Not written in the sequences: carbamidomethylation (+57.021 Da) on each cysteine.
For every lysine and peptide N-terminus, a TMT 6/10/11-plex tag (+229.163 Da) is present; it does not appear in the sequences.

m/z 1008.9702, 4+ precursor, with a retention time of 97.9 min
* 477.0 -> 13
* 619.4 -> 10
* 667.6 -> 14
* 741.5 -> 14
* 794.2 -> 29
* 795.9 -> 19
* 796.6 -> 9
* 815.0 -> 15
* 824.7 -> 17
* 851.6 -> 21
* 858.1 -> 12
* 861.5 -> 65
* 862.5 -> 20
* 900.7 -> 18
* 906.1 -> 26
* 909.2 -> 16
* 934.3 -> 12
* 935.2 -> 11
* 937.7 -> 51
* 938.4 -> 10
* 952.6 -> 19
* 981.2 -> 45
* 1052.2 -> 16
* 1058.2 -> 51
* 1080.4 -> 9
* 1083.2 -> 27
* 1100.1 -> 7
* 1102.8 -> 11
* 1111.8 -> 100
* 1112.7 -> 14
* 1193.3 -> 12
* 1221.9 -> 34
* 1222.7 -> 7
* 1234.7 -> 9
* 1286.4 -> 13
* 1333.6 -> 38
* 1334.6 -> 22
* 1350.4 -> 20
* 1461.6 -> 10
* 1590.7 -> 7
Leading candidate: QGSGSSQPM(+15.99)EVQEGYGFGSGDDPYSSAEPHVSGVK as its M+1 isotope, 0.85; alternatively something else, 0.15
Modified residues: oxidation on M9
Molecular formula: C166[13C]8H261N43[15N]2O63S
Theoretical neutral mass: 4030.8533 Da
Protein match: Transcription intermediary factor 1-beta (TRIM28, Q13263)
Position in protein: 435-469
Taxon: Homo sapiens
Observed mass: 4031.852 Da (M+1 peak)
Peaks accounted for: 477.0 y(7)²⁺; 619.4 y(4); 667.6 b(11)²⁺ or y(18)-H2O³⁺; 741.5 y(20)³⁺; 794.2 y(13)²⁺; 795.9 y(21)³⁺ or b(13)²⁺; 815.0 y(22)³⁺; 851.6 y(14)²⁺; 858.1 y(23)³⁺; 861.5 b(7); 862.5 b(7) 13C; 900.7 y(24)³⁺; 906.1 b(15)²⁺; 909.2 y(15)²⁺; 937.7 y(16)²⁺; 952.6 y(7); 981.2 y(17)²⁺; 1058.2 y(28)³⁺; 1080.4 b(19)²⁺; 1083.2 y(19)²⁺; 1102.8 y(20)-H2O²⁺; 1111.8 y(20)²⁺; 1193.3 y(21)²⁺; 1221.9 y(22)²⁺; 1234.7 b(10); 1286.4 y(23)²⁺; 1333.6 b(11); 1334.6 b(11) 13C; 1350.4 y(24)²⁺; 1461.6 b(12); 1590.7 b(13)

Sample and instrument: The sample originates from Homo sapiens. Recorded for this sample: run type: fraction series; strain: Jurkat; material: cells; health: T-cell acute lymphoblastic leukemia cell line; time: 4 hours; tmt channels: vehicle (DMSO) x3, ALV1 1 µM, ALV2 1 µM; fraction: 24. Protein cleavage by trypsin. Which instrument and fragmentation? Orbitrap Fusion Lumos and CID. Fragments were measured at unit resolution, so match them within 0.5 m/z.